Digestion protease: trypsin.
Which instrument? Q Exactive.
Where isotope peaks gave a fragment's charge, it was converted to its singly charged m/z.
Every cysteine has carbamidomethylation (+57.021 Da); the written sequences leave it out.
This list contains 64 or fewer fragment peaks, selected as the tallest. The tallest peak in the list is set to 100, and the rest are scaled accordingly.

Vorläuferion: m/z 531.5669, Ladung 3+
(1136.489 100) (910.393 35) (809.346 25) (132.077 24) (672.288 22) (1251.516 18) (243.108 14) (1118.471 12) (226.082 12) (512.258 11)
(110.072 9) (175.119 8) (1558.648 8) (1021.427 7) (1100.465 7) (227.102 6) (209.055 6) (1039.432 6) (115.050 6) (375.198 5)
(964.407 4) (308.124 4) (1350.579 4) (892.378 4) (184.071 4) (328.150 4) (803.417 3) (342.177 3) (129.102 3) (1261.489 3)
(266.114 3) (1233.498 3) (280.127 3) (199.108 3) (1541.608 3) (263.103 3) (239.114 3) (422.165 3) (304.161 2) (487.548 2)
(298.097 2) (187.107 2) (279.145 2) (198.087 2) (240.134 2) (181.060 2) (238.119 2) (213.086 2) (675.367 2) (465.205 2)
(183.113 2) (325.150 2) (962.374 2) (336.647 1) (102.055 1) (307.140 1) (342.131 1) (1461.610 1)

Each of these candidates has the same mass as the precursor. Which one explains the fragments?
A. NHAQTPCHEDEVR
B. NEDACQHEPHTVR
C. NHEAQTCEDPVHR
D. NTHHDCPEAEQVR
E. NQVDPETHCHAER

Chosen: E (NQVDPETHCHAER). Matched b and y ions per candidate: 3 for A, 1 for B, 1 for C, 1 for D and 14 for E.

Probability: 99%
Peak identities: 1136.489 y9; 910.393 y7; 809.346 y6; 672.288 y5; 1251.516 y10; 243.108 b2; 1118.471 y9-H2O; 226.082 b2-NH3; 512.258 y4; 110.072 H immonium; 175.119 y1; 1021.427 y8-H2O; 227.102 PE internal; 1039.432 y8; 375.198 y3; 1350.579 y11; 892.378 y7-H2O; 328.150 PET internal; 342.177 b3; 1233.498 y10-H2O; 199.108 PE-CO internal; 239.114 TH internal; 304.161 y2; 298.097 HC internal; 213.086 DP internal; 465.205 PETH internal; 325.150 b3-NH3; 336.647 y5++; 102.055 E immonium; 342.131 DPE internal; 1461.610 y12-NH3